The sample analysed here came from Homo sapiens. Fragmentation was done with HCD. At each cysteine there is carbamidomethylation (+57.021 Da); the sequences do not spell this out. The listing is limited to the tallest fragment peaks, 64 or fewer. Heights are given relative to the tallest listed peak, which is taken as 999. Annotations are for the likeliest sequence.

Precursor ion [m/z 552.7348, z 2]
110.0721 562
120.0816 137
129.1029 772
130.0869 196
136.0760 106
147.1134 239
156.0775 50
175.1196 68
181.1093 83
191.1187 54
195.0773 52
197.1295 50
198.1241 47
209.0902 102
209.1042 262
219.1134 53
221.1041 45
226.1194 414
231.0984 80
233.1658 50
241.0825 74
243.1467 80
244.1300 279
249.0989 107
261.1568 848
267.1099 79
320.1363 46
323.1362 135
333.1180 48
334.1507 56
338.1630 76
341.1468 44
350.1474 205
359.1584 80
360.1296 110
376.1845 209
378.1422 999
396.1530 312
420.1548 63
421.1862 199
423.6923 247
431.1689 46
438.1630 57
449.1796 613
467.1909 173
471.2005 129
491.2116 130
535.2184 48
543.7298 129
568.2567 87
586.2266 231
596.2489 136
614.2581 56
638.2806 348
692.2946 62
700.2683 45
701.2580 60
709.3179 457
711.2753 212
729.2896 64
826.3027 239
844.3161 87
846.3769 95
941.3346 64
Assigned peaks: y1 147.1134; y2 261.1568; y3 376.1845; y4 491.2116; y5 638.2806; y6 709.3179; y7 846.3769; y7++ 423.6923; b3 396.1530; b4 467.1909; b5 614.2581; b6 729.2896; b7 844.3161; y1-H2O 129.1029; y1-NH3 130.0869; y2-H2O 243.1467; y2-NH3 244.1300; y3-NH3 359.1584; y6-NH3 692.2946; b2-H2O 241.0825; b3-H2O 378.1422; b4-H2O 449.1796; b5-H2O 596.2489; b6-H2O 711.2753; b7-H2O 826.3027; b8-NH3 941.3346; a2 231.0984; p-H2O++ 543.7298; int. HA-CO 181.1093; int. AF-CO 191.1187; int. HA 209.1042; int. AF 219.1134; int. EH-H2O 249.0989; int. EH 267.1099; int. HAFD 471.2005; imm(H) 110.0721; imm(F) 120.0816
What it could be:
1. EEHAFDDNK - 0.99
PTMs: none
Molecular formula: C46H65N13O19
Intensity explained: 77%
Backbone bonds with an ion: 7 of 8
Taxon: Homo sapiens
Residues the ladder does not order: none